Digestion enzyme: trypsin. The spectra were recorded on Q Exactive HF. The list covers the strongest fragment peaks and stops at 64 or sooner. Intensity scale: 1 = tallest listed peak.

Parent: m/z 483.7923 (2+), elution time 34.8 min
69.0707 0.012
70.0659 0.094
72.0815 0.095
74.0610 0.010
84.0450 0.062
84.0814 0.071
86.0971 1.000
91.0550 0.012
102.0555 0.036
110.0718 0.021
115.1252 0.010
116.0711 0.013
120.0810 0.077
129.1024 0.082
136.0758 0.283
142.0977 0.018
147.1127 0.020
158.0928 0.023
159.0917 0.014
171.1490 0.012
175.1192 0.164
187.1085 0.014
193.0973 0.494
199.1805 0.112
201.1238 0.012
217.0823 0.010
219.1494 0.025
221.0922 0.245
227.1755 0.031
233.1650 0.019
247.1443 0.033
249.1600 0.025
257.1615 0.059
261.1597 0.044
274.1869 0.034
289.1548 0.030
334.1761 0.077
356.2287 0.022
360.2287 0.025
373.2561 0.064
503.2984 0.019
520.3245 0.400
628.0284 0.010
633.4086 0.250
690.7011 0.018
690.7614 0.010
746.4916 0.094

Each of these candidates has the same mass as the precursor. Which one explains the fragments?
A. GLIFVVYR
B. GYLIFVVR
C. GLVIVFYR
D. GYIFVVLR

Candidate B, GYLIFVVR. Matched fragment ions of the b and y series: 1 for A, 8 for B, 1 for C and 5 for D.

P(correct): 99%
Fragment annotation: {"72.0815": "imm V", "86.0971": "imm L/I", "120.0810": "imm F", "136.0758": "imm Y", "158.0928": "y1-NH3", "175.1192": "y1", "193.0973": "a2", "199.1805": "internal LI-CO", "219.1494": "internal FV-CO", "221.0922": "b2", "227.1755": "internal LI", "233.1650": "internal IF-CO", "247.1443": "internal FV", "257.1615": "y2-NH3", "261.1597": "internal IF", "274.1869": "y2", "334.1761": "b3", "356.2287": "y3-NH3", "360.2287": "internal IFV", "373.2561": "y3", "503.2984": "y4-NH3", "520.3245": "y4", "633.4086": "y5", "746.4916": "y6"}